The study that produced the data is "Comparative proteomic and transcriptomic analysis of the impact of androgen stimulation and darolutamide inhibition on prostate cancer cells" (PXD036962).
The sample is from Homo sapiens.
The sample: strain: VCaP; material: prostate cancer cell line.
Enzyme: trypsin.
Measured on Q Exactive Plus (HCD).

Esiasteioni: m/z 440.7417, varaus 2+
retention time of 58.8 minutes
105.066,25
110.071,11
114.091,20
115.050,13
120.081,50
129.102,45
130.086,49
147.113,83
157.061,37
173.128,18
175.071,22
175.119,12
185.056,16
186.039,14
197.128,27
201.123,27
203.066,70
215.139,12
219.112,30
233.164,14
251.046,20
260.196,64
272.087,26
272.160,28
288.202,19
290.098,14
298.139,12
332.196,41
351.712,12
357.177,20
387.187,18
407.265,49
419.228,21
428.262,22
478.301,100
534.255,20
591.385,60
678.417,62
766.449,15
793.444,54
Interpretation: SN[Deamidated]SLAFIK (secure, 98%)
Mods: deamidation on N2
Elemental formula: C40H65N9O13
Theoretical neutral mass: 879.4702 Da
Precursor mass error: -1.5 ppm
Matched intensity: 76%
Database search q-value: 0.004
Source protein: Cytoplasmic dynein 1 heavy chain 1 (DYNC1H1, Q14204)
Residues: 113-120
Taxon: Homo sapiens
Peak identities:
105.066,25 [unassigned]
110.071,11 [unassigned]
114.091,20 [unassigned]
115.050,13 [unassigned]
120.081,50 [F immonium]
129.102,45 [y1-H2O]
130.086,49 [y1-NH3]
147.113,83 [y1]
157.061,37 [unassigned]
173.128,18 [SL-CO internal]
175.071,22 [a2]
175.119,12 [unassigned]
185.056,16 [b2-H2O]
186.039,14 [b2-NH3]
197.128,27 [unassigned]
201.123,27 [SL internal]
203.066,70 [b2]
215.139,12 [unassigned]
219.112,30 [AF internal]
233.164,14 [unassigned]
251.046,20 [unassigned]
260.196,64 [y2]
272.087,26 [b3-H2O]
272.160,28 [SLA internal]
288.202,19 [unassigned]
290.098,14 [b3]
298.139,12 [unassigned]
332.196,41 [LAF internal]
351.712,12 [unassigned]
357.177,20 [unassigned]
387.187,18 [N[Deamidated]SLA internal]
407.265,49 [y3]
419.228,21 [SLAF internal]
428.262,22 [unassigned]
478.301,100 [y4]
534.255,20 [unassigned]
591.385,60 [y5]
678.417,62 [y6]
766.449,15 [unassigned]
793.444,54 [y7]